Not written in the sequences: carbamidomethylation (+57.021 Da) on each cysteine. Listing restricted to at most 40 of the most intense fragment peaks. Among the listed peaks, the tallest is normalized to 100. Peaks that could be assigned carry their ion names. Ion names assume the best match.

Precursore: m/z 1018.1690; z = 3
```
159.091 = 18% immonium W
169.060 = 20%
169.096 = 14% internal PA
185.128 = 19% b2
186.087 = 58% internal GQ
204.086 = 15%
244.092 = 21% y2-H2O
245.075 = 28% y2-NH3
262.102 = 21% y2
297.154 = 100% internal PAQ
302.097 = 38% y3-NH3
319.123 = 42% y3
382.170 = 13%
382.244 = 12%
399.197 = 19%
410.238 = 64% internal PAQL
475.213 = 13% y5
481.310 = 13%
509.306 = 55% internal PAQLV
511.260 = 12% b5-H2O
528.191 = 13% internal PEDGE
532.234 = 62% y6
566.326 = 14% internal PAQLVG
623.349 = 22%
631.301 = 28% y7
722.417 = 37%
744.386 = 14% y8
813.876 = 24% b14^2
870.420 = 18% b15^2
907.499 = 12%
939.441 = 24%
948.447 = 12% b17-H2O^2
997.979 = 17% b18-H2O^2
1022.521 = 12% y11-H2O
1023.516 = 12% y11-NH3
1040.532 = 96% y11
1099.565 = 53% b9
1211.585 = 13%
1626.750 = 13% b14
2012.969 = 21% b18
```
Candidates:
1. LAASWWVERPEDGELSSVPAQLVGGVGQD 90%
Modified residues: none
Elemental formula: C135H206N36O45
Theoretical neutral mass: 3051.4938 Da
Precursor mass error: -2.8 ppm
Matched intensity: 82%
Bond coverage: 11 of 28
Neutral mass: 3051.485 Da

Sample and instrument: The sample analysed here came from Homo sapiens. Fragmentation method: HCD.